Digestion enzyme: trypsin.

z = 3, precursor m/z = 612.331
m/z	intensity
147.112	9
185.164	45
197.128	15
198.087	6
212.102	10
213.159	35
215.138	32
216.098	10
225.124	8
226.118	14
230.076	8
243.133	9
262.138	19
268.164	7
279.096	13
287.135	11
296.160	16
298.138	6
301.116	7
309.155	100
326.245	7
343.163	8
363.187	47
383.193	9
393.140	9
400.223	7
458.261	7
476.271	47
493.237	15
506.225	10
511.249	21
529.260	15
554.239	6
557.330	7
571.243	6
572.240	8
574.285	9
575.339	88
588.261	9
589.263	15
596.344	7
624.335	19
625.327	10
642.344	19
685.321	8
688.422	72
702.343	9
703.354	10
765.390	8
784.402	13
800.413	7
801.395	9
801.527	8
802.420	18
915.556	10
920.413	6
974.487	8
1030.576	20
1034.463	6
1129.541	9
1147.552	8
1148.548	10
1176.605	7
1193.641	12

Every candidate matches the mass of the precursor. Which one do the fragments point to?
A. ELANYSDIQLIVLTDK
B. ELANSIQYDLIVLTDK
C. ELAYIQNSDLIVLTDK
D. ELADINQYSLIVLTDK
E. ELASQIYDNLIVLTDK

E; ELASQIYDNLIVLTDK. Ion matches (b and y): 9 for A, 9 for B, 9 for C, 9 for D and 13 for E.

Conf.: confident
Fragment matches:
ion	m/z
y1	147.112
int(IV-CO)	185.164
int(SQ-H2O)	198.087
int(IV)	213.159
a2	215.138
int(SQ)	216.098
b2-H2O	225.124
int(DN)	230.076
b2	243.133
y2	262.138
int(YD)	279.096
int(ASQ)	287.135
b3-H2O	296.160
int(LIV)	326.245
int(DNL)	343.163
y3	363.187
b4-H2O	383.193
int(YDN)	393.140
y4-H2O	458.261
y4	476.271
int(IYDN)	506.225
b5-H2O	511.249
b5	529.260
y5-H2O	557.330
y5	575.339
b6-H2O	624.335
b6	642.344
y6	688.422
y8	915.556
y9	1030.576
b10-H2O	1129.541
b10	1147.552
b10 iso1	1148.548
y10-NH3	1176.605
y10	1193.641